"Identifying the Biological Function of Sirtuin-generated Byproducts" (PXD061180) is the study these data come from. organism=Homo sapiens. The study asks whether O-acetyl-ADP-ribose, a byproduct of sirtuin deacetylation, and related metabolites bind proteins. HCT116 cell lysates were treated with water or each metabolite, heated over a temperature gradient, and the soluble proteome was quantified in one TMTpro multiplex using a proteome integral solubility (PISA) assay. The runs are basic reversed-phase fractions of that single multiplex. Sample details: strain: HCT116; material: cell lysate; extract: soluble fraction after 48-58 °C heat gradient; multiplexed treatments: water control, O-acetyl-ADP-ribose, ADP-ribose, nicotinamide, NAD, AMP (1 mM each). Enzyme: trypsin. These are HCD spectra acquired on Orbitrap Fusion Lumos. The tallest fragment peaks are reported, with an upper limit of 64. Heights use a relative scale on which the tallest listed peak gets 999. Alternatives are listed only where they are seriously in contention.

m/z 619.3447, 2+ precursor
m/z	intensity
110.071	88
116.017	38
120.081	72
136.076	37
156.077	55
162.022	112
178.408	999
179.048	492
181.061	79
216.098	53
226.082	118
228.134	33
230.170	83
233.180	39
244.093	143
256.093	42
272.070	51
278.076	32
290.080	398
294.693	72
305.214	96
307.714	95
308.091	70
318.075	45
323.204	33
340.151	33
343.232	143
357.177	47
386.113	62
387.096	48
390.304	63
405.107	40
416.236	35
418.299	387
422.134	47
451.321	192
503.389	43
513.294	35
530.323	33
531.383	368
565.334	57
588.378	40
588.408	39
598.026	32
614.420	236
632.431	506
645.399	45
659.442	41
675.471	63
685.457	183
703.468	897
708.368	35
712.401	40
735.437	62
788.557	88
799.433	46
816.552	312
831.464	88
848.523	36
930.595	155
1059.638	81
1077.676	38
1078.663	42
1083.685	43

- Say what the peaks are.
  179.048  y_1 +C(+57.02)
308.091  y_2 +E
422.134  y_3 +N
418.299  b_1 +(+304.21)-L
531.383  b_2 +L
632.431  b_3 +T
703.468  b_4 +A
816.552  b_5 +L
930.595  b_6 +N
1059.638  b_7 +E
290.080  y_2-H2O
405.107  y_3-NH3
614.420  b_3-H2O
685.457  b_4-H2O
390.304  a_1
503.389  a_2
675.471  a_4
788.557  a_5
216.098  int(NE-CO)
226.082  int(NE-H2O)
228.134  int(LN)
244.093  int(NE)
357.177  int(LNE)
305.214  whole tag

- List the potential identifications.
  (+304.21)-LLTALNEC(+57.02) (0.99)